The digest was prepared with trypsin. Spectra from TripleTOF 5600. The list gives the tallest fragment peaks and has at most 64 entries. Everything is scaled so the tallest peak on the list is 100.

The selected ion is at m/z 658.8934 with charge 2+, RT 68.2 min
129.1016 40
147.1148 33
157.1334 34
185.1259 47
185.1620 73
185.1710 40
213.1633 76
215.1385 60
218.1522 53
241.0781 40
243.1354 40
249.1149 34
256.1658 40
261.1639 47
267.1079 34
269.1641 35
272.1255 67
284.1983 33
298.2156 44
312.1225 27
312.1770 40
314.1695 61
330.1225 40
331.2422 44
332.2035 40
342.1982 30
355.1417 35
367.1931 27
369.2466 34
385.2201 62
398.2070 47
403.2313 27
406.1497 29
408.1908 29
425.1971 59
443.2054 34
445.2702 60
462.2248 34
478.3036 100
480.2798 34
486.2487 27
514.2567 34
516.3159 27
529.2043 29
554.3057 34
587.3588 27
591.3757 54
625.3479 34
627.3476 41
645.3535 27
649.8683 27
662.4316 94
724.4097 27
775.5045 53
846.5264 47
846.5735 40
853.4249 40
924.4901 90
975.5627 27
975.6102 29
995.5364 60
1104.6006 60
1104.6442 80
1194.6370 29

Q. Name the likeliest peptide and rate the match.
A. VLEEALALFLAK - near certain, 99%

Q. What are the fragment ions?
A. y4 478.3036 | y6 662.4316 | y10 1104.6442 | b2 213.1633 | a2 185.1620 | y5 591.3757 | y2 218.1522 | y7 775.5045 | int. LAL 298.2156 | y3 331.2422 | int. ALA 256.1658 | y1 147.1148 | b3 342.1982 | y9 975.6102